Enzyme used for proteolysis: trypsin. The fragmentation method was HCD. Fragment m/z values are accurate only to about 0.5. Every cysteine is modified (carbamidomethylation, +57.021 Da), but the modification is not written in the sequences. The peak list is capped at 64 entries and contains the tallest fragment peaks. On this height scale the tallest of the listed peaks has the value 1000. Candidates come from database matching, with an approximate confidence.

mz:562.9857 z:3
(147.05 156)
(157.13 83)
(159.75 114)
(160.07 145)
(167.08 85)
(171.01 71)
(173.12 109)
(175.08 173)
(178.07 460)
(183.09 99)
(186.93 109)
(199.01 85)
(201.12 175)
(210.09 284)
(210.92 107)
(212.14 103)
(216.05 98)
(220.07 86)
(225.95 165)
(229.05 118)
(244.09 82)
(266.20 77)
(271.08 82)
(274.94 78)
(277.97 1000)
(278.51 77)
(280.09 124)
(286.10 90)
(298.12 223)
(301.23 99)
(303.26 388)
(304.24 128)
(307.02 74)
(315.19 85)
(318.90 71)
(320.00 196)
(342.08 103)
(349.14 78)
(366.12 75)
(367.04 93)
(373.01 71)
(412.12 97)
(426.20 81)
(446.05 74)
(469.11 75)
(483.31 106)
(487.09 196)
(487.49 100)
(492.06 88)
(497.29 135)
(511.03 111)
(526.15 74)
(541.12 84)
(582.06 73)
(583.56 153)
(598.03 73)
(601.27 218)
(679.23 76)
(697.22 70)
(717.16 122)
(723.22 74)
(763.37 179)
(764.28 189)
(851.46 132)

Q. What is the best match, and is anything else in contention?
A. PSLKPLSISYNPATAK
P(correct): 99%

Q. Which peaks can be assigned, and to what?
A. 147.05 y1, 157.13 a2, 160.07 y3^2, 167.08 b2-H2O, 201.12 y2-NH3, 244.09 y5^2, 280.09 b3-H2O, 298.12 b3, 301.23 y6^2 or y3-H2O, 318.90 b6^2, 426.20 b4 or y8^2, 487.09 y5, 526.15 y10^2, 601.27 y6, 764.28 y7, 851.46 y8